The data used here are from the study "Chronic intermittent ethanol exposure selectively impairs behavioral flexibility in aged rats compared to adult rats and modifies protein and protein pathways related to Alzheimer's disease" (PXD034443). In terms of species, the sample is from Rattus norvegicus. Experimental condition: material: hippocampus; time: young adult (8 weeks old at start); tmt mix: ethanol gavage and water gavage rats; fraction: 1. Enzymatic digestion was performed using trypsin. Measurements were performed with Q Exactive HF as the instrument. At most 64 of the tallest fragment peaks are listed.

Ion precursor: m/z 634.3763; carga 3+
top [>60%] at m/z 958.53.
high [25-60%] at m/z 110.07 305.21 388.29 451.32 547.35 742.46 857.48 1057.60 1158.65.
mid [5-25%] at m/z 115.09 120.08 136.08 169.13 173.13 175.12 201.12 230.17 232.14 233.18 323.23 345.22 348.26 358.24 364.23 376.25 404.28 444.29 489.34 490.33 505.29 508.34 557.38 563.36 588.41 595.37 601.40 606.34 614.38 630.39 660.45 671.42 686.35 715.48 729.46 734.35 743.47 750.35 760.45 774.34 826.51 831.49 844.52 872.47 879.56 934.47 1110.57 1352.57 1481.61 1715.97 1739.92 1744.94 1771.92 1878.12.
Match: K(+304.21)GGPVTVTDANLVLGR (98%)
Calculated monoisotopic mass: 1900.1067 Da | Error: +0.2 ppm | Explained intensity: 47% | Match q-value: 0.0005 | Organism: Rattus norvegicus | Observed mass: 1900.107 Da | Order not shown by the fragments: K1-G2, P4-V5
Ion assignments: 175.12 (y1+ +R) | 232.14 (y2+ +G) | 345.22 (y3+ +L) | 444.29 (y4+ +V) | 557.38 (y5+ +L) | 671.42 (y6+ +N) | 742.46 (y7+ +A) | 857.48 (y8+ +D) | 958.53 (y9+ +T) | 1057.60 (y10+ +V) | 1158.65 (y11+ +T) | 490.33 (b2+ +K(+304.21)G) | 547.35 (b3+ +G) | 743.47 (b5+ +PV) | 844.52 (b6+ +T) | 826.51 (b6-H2O+) | 715.48 (a5+) | 173.13 (VT-CO internal) | 201.12 (VT internal) | 305.21 (intact tag)